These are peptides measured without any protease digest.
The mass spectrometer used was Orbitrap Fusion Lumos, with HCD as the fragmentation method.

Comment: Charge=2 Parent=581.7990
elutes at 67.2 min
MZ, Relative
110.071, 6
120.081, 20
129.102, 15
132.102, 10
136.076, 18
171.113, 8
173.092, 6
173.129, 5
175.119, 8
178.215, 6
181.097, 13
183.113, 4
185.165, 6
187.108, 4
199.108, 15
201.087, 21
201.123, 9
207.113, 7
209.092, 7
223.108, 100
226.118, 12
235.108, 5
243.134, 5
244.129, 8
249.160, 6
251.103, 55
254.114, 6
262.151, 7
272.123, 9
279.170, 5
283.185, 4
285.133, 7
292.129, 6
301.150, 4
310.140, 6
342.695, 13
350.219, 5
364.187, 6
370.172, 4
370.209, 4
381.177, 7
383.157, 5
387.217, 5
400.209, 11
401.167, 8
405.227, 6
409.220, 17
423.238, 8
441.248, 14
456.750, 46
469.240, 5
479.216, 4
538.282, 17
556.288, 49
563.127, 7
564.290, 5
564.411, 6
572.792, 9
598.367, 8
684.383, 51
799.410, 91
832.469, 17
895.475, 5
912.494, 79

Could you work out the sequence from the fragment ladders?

A precursor at m/z 581.7990 with charge 2+ means a neutral mass of 1161.583 Da.

y series (read from the C-terminus; start 19.018, water plus a proton):
y1 175.119: +156.101 = R
y2 262.151: +87.032 = S
y3 409.220: +147.069 = F
y4 556.288: +147.068 = F
y5 684.383: +128.095 = K
y6 799.410: +115.027 = D
y7 912.494: +113.084 = L/I
Subtracting the last y ion from MH+: 250.10 = perhaps C + F, or S + Y (order unknown)

The b-ion series, read from the N-terminus, with a start of 1.007 (one proton):
b2 251.103: +250.096 = perhaps C + F, or S + Y (order unknown)
b3 364.187: +113.084 = L/I
b4 479.216: +115.029 = D

These steps get as far as [250.096 Da]LDKFFSR, leaving the gaps open. L = Leu or Ile.

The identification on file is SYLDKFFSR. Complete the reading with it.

SY weighs 250.095, for the gap of 250.096.
The whole peptide comes to 1161.582 Da, against 1161.583 measured.

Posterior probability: 99%
Peak labels: a2 (223.11), y6 (799.41), y7 (912.49), b2 (251.10), y5 (684.38), y4 (556.29), y7++ (456.75), immonium F (120.08), immonium Y (136.08), y3 (409.22), y8++ (538.28), y5++ (342.70), y6++ (400.21), p-H2O++ (572.79), KFF internal (423.24), y1 (175.12), DK internal (244.13), FS-CO internal (207.11), y2 (262.15), b3 (364.19), FS internal (235.11), y7-NH3 (895.48), b4 (479.22)